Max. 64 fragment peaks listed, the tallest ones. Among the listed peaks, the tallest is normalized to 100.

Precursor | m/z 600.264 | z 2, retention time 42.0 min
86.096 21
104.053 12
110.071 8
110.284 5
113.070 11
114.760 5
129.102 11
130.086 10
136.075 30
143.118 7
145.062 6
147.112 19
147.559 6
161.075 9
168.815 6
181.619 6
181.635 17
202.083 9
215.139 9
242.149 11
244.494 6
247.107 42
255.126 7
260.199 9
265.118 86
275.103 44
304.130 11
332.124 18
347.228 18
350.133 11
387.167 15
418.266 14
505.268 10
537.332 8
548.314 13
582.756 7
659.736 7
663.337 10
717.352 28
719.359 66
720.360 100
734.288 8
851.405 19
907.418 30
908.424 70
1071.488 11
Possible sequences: {"EYGMGDEASIK": "probable, 95%"}
Modifications: none | Formula: C50H78N12O20S | Calculated monoisotopic mass: 1198.5176 Da | Intensity explained: 45% | Bond coverage: 7 of 10 | Residues the ladder does not order: E1-Y2, G5-E7
Explained peaks: {"86.096": "imm L/I", "104.053": "imm M", "129.102": "y1-H2O", "130.086": "y1-NH3", "136.075": "imm Y", "147.112": "y1", "260.199": "y2", "265.118": "a2", "275.103": "b2-H2O", "332.124": "b3-H2O", "347.228": "y3", "350.133": "b3", "418.266": "y4", "719.359": "y7", "907.418": "y9"}

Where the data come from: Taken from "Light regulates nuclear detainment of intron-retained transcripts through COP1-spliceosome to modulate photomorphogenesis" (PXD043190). Taxonomy: Arabidopsis thaliana. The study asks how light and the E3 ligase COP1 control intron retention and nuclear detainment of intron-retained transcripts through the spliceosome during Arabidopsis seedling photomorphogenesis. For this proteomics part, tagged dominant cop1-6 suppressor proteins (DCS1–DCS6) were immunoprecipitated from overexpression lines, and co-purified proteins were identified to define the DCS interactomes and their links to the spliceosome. The sample: genotype: DCS2 overexpression (YFP tag); treatment: immunoprecipitation bait DCS2 (YFP tag). Protease used: trypsin. Spectra were recorded on Orbitrap Fusion using HCD fragmentation.